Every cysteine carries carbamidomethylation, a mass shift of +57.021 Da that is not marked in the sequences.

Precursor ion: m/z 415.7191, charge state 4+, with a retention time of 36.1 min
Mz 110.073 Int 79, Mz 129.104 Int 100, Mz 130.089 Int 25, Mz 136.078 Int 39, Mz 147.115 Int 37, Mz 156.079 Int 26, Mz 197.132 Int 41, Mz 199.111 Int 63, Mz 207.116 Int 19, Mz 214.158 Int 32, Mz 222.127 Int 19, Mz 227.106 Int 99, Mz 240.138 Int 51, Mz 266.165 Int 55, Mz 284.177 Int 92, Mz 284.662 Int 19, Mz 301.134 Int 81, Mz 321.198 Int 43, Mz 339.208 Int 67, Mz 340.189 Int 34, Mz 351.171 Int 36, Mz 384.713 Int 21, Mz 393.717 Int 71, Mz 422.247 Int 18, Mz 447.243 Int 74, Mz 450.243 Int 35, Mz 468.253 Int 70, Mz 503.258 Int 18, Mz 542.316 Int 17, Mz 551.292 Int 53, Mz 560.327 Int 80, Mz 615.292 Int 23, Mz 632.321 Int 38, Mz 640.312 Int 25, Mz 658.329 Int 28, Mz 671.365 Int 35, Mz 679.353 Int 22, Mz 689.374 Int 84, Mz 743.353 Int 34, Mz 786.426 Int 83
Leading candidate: EKVEM(+15.99)QLPELYHK (0.99)
PTMs: oxidation on M5
Theoretical neutral mass: 1658.8338 Da
Precursor mass error: +8.1 ppm
Explained intensity: 76%
Protein: Voltage-gated potassium channel subunit beta-3 (KCNAB3, O43448)
Matched peaks: 147.115 y1; 284.177 y2; 447.243 y3; 560.327 y4; 689.374 y5; 786.426 y6; 393.717 y6++; 129.104 y1-H2O; 130.089 y1-NH3; 266.165 y2-H2O; 542.316 y4-H2O; 671.365 y5-H2O; 384.713 y6-H2O++; 240.138 b2-H2O; 339.208 b3-H2O; 340.189 b3-NH3; 468.253 b4-H2O; 615.292 b5-H2O; 743.353 b6-H2O; 199.111 internal-PE-CO; 227.106 internal-PE; 301.134 internal-YH; 503.258 internal-PELY; 110.073 imm H; 136.078 imm Y

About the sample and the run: The sample was obtained from Homo sapiens. The enzyme used for digestion was trypsin. Peptides were fragmented with HCD.